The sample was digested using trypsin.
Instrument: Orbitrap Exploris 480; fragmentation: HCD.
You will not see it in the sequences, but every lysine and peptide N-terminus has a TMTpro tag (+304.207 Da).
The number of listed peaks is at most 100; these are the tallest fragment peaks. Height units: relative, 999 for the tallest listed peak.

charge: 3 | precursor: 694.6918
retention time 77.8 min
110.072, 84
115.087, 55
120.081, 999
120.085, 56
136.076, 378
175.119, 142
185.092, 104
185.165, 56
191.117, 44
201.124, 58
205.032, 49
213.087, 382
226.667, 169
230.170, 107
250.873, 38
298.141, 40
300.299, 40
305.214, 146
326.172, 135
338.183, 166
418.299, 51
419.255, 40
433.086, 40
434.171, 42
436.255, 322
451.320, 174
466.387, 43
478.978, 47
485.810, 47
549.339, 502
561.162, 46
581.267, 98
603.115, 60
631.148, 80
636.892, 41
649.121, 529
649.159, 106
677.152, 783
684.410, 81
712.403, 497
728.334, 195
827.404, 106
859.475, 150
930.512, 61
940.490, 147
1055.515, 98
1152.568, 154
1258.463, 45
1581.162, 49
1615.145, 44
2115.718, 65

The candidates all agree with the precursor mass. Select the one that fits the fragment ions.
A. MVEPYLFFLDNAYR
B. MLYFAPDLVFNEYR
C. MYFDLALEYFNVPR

MLYFAPDLVFNEYR (B). Matched b and y ions: 3 for A, 13 for B and 2 for C.

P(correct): 99%
Annotated peaks: 120.08: F immonium; 136.08: Y immonium; 175.12: y1+; 185.09: internal-PD-CO; 213.09: internal-PD; 305.21: tag ion; 326.17: internal-PDL; 338.18: y2+; 436.26: b1+; 549.34: b2+; 581.27: y4+; 684.41: a3+; 712.40: b3+; 728.33: y5+; 827.40: y6+; 859.48: b4+; 930.51: b5+; 940.49: y7+; 1055.52: y8+; 1152.57: y9+